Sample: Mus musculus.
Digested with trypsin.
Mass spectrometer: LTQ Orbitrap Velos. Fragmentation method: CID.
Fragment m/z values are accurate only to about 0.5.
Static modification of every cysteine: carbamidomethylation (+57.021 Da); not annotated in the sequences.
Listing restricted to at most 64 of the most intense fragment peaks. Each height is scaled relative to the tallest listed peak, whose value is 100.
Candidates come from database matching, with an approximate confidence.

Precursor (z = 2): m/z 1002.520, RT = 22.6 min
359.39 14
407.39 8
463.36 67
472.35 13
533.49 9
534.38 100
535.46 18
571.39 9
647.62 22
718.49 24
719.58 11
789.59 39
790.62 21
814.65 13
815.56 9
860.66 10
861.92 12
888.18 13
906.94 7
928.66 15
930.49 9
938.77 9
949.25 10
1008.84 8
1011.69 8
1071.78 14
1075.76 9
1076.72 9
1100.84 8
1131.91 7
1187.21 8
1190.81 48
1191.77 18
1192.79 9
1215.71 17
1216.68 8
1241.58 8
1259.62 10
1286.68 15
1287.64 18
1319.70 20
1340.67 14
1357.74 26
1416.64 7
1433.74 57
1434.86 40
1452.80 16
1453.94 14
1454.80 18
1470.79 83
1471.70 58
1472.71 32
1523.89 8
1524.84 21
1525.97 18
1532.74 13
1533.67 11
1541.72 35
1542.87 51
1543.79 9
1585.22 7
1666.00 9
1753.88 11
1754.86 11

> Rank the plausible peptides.
TEQIVNEDSQAAALAPNPK(+8)
Confidence: 0.99

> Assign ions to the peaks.
y4 463.36, b4 472.35, y5 534.38, y5 M+1 535.46, b5 571.39, y6 647.62, y7 718.49, y7 M+1 719.58, y8 789.59, y8 M+1 790.62, y16-H2O++ or b7 814.65, y9 860.66, y11 1075.76, y12 1190.81, y12 M+1 1191.77, b11 1215.71, b11 M+1 1216.68, b12 1286.68, y13 1319.70, b13-NH3 1340.67, b13 1357.74, y14-NH3 1416.64, y14 1433.74, y14 M+1 1434.86, b14-H2O 1452.80, b14-H2O M+1 1453.94, b14 1470.79, b14 M+1 1471.70, b15-H2O 1523.89, b15-NH3 1524.84, b15-NH3 M+1 1525.97, y15 1532.74, y15 M+1 1533.67, b15 1541.72